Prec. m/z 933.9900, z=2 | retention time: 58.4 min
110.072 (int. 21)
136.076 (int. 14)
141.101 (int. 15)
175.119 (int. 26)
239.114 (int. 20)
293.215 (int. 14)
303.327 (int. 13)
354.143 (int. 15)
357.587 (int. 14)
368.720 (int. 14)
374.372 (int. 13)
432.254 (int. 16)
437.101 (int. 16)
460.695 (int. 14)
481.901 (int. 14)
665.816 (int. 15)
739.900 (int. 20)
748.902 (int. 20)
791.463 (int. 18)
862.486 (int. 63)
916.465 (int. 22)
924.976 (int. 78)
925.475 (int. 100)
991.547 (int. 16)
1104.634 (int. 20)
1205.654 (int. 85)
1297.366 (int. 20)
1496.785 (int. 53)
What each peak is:
175.119 y1
791.463 y6
862.486 y7
991.547 y8
1104.634 y9
1205.654 y10
1496.785 y13
748.902 y13++
739.900 y13-H2O++
239.114 b2-H2O
354.143 b3-NH3
924.976 prec-H2O++
925.475 prec-NH3++
110.072 imm H
Suggested sequence: QQNPGHTLEAGWFLLR
Certainty: fairly high
Formula: C85H127N25O23 | Calculated mass: 1865.9537 Da | Mass error: +6.3 ppm | Share of listed intensity explained: 72% | Backbone bonds with an ion: 7 of 15 | Protein: N-acylglucosamine 2-epimerase (RENBP, P51606) | Position in protein: 253-268 | Order not shown by the fragments: Q1-N3, P4-H6, G11-L15

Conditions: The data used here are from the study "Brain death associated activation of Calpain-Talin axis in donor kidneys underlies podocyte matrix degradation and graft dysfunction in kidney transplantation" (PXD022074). The material is from Homo sapiens. Experimental condition: run type: fraction series; material: kidney cortex biopsy, pooled; fraction: gel slice 15. The peptides result from digestion with trypsin. The peptides were measured on Q Exactive HF.